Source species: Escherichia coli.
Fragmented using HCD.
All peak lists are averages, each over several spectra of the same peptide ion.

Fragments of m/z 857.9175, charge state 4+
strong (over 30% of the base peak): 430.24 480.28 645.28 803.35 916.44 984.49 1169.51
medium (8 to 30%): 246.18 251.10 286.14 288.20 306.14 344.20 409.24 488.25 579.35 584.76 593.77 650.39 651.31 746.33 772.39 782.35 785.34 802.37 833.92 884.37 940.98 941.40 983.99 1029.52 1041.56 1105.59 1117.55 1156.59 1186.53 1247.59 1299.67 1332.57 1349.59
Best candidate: QIC(cam)QHYAGLDYISGGVYGFGHNNNIAVAYVK (prob. 90%)
Modifications: carbamidomethylation on C3
Elemental formula: C155H226N42O45S
Monoisotopic mass: 3427.6408 Da
Share of listed intensity explained: 39%
Protein's organism: Escherichia coli
Order taken from the database: Q1-D10, S13-V16, Y17-F19, G20-H21, N22-I25, V30-K31
Matched peaks:
y4	480.28
y19^2 M+1	984.49
b10-NH3	1169.51
b10-H2O^2	584.76
y3	409.24
y2	246.18
y19^2	983.99
b10	1186.53
y6	650.39
b7-NH3	884.37
y12	1299.67
b11-NH3	1332.57
internal GLD	286.14
y10	1105.59
y15^2	833.92
b10^2	593.77
y5	579.35
b11	1349.59